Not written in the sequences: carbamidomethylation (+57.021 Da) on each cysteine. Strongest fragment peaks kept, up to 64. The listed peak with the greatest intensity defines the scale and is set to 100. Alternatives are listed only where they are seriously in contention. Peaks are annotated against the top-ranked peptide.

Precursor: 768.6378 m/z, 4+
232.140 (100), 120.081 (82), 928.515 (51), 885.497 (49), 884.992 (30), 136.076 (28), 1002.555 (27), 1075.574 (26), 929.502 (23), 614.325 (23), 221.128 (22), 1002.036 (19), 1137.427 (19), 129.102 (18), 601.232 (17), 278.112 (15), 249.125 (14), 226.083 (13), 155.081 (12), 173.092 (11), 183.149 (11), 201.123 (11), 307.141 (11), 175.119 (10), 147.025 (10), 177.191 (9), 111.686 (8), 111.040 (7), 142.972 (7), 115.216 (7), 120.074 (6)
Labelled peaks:
mz,ion
232.140,y2
120.081,F immonium
928.515,y17^2
885.497,y16^2+i
884.992,y16^2
136.076,Y immonium
1075.574,y19^2
614.325,y6
1002.036,y18^2
278.112,YN internal
155.081,b2-H2O
173.092,b2
175.119,y1
Top hit: ATENDIYNFFSPLNPVRVHIEIGPDGR with an M+1 precursor 85%; alternatively other 15%
PTMs: none; Matched intensity: 65%; Residues whose order the peaks leave open: A1-T2, E3-N8, P12-E21, I22-D25

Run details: Source organism: Homo sapiens. Enzymatic digestion was performed using trypsin. Acquired with HCD fragmentation.